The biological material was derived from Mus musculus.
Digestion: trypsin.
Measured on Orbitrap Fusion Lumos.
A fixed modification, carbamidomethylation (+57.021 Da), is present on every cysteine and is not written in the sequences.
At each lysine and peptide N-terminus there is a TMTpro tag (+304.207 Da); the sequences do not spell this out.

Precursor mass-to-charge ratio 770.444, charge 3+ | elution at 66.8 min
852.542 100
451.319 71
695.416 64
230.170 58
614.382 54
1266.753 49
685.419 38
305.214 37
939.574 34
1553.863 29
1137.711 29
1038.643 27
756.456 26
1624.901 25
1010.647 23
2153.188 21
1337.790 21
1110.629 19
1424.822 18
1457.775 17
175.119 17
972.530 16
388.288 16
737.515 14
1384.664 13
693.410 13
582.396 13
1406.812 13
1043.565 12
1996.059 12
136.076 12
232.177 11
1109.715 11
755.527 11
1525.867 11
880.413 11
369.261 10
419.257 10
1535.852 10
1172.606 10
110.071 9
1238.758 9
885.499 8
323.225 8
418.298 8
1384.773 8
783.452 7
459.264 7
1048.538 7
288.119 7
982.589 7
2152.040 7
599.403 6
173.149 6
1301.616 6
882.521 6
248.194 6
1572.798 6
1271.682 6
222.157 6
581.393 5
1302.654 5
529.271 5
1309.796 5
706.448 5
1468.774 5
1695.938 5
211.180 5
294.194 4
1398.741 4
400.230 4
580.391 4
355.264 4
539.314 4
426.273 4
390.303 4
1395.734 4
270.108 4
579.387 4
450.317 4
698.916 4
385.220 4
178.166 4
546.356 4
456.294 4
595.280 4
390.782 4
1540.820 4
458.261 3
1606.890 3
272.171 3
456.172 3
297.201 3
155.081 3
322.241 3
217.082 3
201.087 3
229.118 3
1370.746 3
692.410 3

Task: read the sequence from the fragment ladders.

Precursor neutral mass is 2308.310 Da (m/z 770.444, charge state 3+).

Reading from the C-terminal end, the y series starts at water plus a proton (19.018):
y1 451.319: +432.301 = K(+304.21)
y2 614.382: +163.063 = Y
y3 685.419: +71.037 = A
y4 756.456: +71.037 = A
y5 885.499: +129.043 = E
y6 972.530: +87.031 = S
y7 1043.565: +71.035 = A
y8 1172.606: +129.041 = E
y9 1271.682: +99.076 = V
y10 1370.746: +99.064 = V
y11 1457.775: +87.029 = S
y12 1572.798: +115.023 = maybe D
Step from the final y ion to the whole peptide (MH+): 736.52 = K(+304.21) with the terminal +304.21

b series, reading in from the N-terminus, initial value a proton (1.007):
b1 737.515: +736.508 = K(+304.21) with the terminal +304.21
b2 852.542: +115.027 = maybe D
b3 939.574: +87.032 = S
b4 1038.643: +99.069 = V
b5 1137.711: +99.068 = V
b6 1266.753: +129.042 = E
b7 1337.790: +71.037 = A
b8 1424.822: +87.032 = S
b9 1553.863: +129.041 = E
b10 1624.901: +71.038 = A
b11 1695.938: +71.037 = A
MH+ - H2O - last b ion: 595.37 = perhaps K(+304.21) + Y (order unknown)

What the steps support is K{115.027}SVVEASEAAYK; they leave the rest open.

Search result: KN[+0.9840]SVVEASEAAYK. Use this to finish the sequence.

Gap 115.027 -> N[+0.9840] (115.027)
The whole peptide comes to 2308.310 Da, against 2308.310 measured.

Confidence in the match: confident, 99%
Marked peaks:
mz,ion
136.076,immonium Y
201.087,int. EA
217.082,int. SE
229.118,int. VE
270.108,int. EAS-H2O
288.119,int. EAS
305.214,intact tag
369.261,b1(2+)
451.319,y1
614.382,y2
685.419,y3
737.515,b1
756.456,y4
852.542,b2
885.499,y5
939.574,b3
972.530,y6
1010.647,a4
1038.643,b4
1043.565,y7
1109.715,a5
1137.711,b5
1172.606,y8
1238.758,a6
1266.753,b6
1271.682,y9
1309.796,a7
1337.790,b7
1370.746,y10
1406.812,b8-H2O
1424.822,b8
1457.775,y11
1525.867,a9
1535.852,b9-H2O
1553.863,b9
1572.798,y12
1606.890,b10-H2O
1624.901,b10
1695.938,b11